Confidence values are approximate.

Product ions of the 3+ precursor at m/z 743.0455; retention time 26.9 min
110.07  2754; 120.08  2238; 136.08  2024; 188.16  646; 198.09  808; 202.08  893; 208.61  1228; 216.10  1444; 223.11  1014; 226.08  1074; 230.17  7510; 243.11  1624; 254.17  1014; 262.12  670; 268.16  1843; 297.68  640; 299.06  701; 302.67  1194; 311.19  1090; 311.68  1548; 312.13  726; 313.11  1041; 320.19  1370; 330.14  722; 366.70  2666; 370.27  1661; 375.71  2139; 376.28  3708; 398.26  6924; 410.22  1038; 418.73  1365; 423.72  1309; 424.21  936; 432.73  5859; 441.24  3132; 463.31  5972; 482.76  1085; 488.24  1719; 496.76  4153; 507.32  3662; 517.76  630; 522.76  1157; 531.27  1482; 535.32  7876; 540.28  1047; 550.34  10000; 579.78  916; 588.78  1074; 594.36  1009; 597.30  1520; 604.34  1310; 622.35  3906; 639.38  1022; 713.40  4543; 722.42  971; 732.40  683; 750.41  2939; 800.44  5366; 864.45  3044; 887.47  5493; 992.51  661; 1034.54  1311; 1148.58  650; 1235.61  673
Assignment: [TMT6plex]-PAHSQNQSNFSSYSSK[TMT6plex]
Match confidence: 99%
Formula: C90[13C]8H149N25[15N]2O32
Calculated monoisotopic mass: 2226.1071 Da
Intensity explained: 86%
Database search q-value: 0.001
Protein match: Tight junction protein 1 (TJP1, Q07157)
Residues: 1386-1401
Residues whose order the peaks leave open: P1-A2
Fragment matches: H immonium (110.07), F immonium (120.08), Y immonium (136.08), int(SQ-H2O) (198.09), int(SN) (202.08), int(SQ) (216.10), cleaved tag (230.17), int(QN) (243.11), int(NF) (262.12), b3^2 (268.16), b4-H2O^2 (302.67), b4^2 (311.68), int(SQN-H2O) (312.13), int(SQN) (330.14), b5-H2O^2 (366.70), a2 (370.27), b5^2 (375.71), y1 (376.28), b2 (398.26), b6-H2O^2 (423.72), b6-NH3^2 (424.21), b6^2 (432.73), y2 (463.31), b7-NH3^2 (488.24), b7^2 (496.76), a3 (507.32), b8-H2O^2 (531.27), b3 (535.32), b8^2 (540.28), y3 (550.34), b9-NH3^2 (588.78), a4 (594.36), b9^2 (597.30), b4-H2O (604.34), b4 (622.35), y4 (713.40), a5 (722.42), b5-H2O (732.40), b5 (750.41), y5 (800.44), b6 (864.45), y6 (887.47), b7 (992.51), y7 (1034.54), y8 (1148.58), y9 (1235.61)

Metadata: Species sampled: Homo sapiens. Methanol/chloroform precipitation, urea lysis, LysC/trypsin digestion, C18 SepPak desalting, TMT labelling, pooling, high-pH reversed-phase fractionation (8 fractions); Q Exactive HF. The sample: run type: fraction series; material: cells; fraction: 8. The peptides result from digestion with trypsin. How were the spectra acquired? On Q Exactive HF, using HCD.